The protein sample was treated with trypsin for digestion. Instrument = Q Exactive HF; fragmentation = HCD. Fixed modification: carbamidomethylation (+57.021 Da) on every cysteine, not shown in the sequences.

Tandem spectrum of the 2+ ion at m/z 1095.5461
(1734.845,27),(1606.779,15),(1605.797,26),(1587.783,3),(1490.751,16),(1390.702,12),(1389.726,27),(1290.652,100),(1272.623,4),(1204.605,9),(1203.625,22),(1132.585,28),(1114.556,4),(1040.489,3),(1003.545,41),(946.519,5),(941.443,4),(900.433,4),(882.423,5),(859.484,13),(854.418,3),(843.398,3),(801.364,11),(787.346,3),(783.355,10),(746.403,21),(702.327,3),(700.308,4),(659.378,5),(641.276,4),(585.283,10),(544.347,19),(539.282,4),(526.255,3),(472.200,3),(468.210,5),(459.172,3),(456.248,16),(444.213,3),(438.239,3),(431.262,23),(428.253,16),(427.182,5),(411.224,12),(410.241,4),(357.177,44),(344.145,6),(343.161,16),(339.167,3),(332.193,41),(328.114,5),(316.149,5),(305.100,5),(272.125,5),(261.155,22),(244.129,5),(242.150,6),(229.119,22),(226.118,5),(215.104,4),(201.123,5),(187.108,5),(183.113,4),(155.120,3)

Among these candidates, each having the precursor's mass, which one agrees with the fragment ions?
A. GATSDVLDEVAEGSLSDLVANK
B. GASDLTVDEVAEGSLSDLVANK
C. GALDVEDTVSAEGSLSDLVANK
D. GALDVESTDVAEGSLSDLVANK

Choice C (GALDVEDTVSAEGSLSDLVANK).

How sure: very strong, 99%
Ion assignments: int TV-H2O 183.113, int VS 187.108, int TV 201.123, int DV 215.104, int LD 229.119, b3+ 242.150, y2-NH3+ 244.129, y2+ 261.155, int DTV 316.149, y3+ 332.193, b4-H2O+ 339.167, int DVE 344.145, b4+ 357.177, a5+ 428.253, y4+ 431.262, b5-H2O+ 438.239, b5+ 456.248, int DVED 459.172, y5+ 544.347, b6+ 585.283, y6+ 659.378, b7+ 700.308, y7+ 746.403, b8-H2O+ 783.355, b8+ 801.364, y8+ 859.484, b9-H2O+ 882.423, b9+ 900.433, y9+ 946.519, y10+ 1003.545, b11-H2O+ 1040.489, y11+ 1132.585, y12+ 1203.625, y13+ 1290.652, y14+ 1389.726, y15+ 1490.751, y16-H2O+ 1587.783, y16+ 1605.797, y17+ 1734.845